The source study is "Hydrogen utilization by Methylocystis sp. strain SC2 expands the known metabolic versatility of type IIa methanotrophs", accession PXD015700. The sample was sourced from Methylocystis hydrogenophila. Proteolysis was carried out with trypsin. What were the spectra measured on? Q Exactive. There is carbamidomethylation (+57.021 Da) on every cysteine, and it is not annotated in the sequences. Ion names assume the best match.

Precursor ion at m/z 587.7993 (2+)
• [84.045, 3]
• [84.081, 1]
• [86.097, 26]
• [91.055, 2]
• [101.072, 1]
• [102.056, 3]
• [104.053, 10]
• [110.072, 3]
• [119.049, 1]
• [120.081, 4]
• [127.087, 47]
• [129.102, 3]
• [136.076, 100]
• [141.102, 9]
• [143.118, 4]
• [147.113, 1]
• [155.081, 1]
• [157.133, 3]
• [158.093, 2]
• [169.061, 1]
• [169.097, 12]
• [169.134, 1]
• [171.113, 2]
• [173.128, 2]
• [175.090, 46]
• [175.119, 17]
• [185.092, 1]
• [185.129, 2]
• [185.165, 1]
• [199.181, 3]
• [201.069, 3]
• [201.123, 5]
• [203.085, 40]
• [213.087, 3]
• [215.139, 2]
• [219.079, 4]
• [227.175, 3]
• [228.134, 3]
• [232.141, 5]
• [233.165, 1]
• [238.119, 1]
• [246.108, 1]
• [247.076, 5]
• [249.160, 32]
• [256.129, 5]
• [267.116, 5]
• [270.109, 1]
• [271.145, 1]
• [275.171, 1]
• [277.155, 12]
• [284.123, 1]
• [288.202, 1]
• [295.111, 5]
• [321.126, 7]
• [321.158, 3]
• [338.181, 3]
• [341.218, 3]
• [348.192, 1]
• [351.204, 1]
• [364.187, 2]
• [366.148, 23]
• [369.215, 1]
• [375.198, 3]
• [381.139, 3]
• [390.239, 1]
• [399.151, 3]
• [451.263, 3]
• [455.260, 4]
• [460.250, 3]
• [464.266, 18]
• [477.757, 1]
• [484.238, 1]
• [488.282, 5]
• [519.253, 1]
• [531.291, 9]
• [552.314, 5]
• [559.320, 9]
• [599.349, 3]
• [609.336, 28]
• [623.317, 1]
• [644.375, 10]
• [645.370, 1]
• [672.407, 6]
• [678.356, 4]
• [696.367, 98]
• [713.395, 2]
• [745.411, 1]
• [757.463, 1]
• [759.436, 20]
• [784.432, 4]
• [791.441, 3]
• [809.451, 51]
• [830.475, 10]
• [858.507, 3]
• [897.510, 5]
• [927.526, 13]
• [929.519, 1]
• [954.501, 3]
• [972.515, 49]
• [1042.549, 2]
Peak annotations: 86.10 is immonium L/I | 104.05 is immonium M | 136.08 is immonium Y | 158.09 is y(1)-NH3 | 173.13 is int. LS-CO | 175.09 is a(2) | 175.12 is y(1) | 201.12 is int. LS | 203.09 is b(2) | 215.14 is int. TL | 246.11 is int. SGT | 249.16 is int. YL-CO | 267.12 is int. MY-CO | 277.16 is int. YL | 295.11 is int. MY | 321.16 is y(2)-NH3 | 338.18 is y(2) | 364.19 is int. YLS | 366.15 is b(3) | 451.26 is y(3) | 477.76 is y(8)-H2O^2 | 552.31 is y(4) | 609.34 is y(5) | 678.36 is y(6)-H2O | 696.37 is y(6) | 791.44 is y(7)-H2O | 809.45 is y(7) | 954.50 is y(8)-H2O | 972.52 is y(8)
Sequence: AMYLSGTLYR - secure, 99%
Modifications: none
Molecular formula: C53H83N13O15S
Explained intensity: 65%
Backbone bonds with an ion: 8 of 9
Residues the ladder does not order: A1-M2